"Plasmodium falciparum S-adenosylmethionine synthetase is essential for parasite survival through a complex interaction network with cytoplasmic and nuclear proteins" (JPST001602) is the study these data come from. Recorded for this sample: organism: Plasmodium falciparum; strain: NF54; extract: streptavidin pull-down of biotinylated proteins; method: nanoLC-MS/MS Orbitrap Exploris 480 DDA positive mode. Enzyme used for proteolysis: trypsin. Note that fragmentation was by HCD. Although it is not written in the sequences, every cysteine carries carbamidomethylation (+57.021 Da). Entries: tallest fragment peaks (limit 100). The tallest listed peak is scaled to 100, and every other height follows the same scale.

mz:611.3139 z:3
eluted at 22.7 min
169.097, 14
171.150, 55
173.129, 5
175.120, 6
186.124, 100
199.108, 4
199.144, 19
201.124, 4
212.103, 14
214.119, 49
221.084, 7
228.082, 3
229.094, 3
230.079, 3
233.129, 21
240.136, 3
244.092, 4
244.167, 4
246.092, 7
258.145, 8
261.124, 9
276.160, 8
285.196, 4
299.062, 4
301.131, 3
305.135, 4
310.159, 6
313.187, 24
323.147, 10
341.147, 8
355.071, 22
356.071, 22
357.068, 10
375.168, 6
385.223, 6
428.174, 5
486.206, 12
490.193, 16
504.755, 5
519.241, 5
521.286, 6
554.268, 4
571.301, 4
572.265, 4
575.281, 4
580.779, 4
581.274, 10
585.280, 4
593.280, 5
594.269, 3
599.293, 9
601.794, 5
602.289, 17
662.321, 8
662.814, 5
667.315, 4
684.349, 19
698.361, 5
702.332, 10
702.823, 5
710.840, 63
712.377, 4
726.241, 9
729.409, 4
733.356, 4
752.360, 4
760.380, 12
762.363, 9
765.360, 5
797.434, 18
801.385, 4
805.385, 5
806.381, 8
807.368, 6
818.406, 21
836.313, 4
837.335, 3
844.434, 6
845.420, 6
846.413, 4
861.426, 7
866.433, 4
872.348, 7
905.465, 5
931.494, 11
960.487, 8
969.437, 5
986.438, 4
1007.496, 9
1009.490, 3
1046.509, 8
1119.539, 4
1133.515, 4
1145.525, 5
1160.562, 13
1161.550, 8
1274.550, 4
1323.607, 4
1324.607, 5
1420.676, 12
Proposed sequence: NVVVPYNDIGNKNEEK - 0.99
Modified residues: none | Molecular formula: C79H126N22O28 | Error: +4.7 ppm | Measured neutral mass: 1830.920 Da | Order taken from the database: N1-V2, G10-K12, N13-E14, E15-K16
Fragment ions:
186.12 a2
710.84 y12++
214.12 b2
313.19 b3
818.41 y7
490.19 int PYND
1160.56 y10
1420.68 y12
760.38 y13++
931.49 y8
702.33 y12-NH3++
258.15 y2-H2O
662.32 y11++
1046.51 y9
276.16 y2
375.17 int PYN
519.24 y4
1324.61 y11 13C
580.78 y10++
285.20 a3
801.39 y7-NH3
1323.61 y11
572.27 y10-NH3++